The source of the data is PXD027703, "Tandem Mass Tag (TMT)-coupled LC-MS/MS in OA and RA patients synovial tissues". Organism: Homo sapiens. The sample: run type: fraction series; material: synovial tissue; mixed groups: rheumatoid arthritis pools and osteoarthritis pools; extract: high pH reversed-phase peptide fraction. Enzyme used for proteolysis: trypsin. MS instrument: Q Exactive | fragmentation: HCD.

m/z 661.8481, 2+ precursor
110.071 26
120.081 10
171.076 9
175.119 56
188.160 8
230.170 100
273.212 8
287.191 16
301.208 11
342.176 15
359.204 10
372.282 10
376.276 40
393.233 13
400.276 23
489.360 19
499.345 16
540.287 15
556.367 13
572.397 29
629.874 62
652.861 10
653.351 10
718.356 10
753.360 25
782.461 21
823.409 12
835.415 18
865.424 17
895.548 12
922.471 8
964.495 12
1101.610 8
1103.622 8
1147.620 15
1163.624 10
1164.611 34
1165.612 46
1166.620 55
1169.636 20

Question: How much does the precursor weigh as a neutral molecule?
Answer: Mass (neutral) 1321.682 Da, computed as (m/z − 1.00728) × 2.

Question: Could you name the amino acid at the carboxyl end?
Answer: Arginine, R.

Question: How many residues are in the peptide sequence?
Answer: Length: 10 residues.

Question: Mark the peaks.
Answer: 175.119 y1+ +R, 359.204 y3+ +PS, 922.471 y8+, 287.191 b1+ +[TMT6plex]-G, 718.356 b5+, 865.424 b6+ +F, 964.495 b7+ +V, 342.176 y3-NH3+, 120.081 F immonium, 230.170 cleaved tag

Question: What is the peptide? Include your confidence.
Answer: [TMT6plex]-GNETSFVPSR
Posterior probability: 0.99

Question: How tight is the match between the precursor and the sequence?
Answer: With a calculated m/z of 661.8487, the error comes to -1.0 ppm.

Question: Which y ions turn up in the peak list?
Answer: y1, y3 and y8.

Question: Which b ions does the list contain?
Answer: b1, b5, b6 and b7.

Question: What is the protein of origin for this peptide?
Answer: Myosin-11 (MYH11, P35749), residues 1931 to 1940.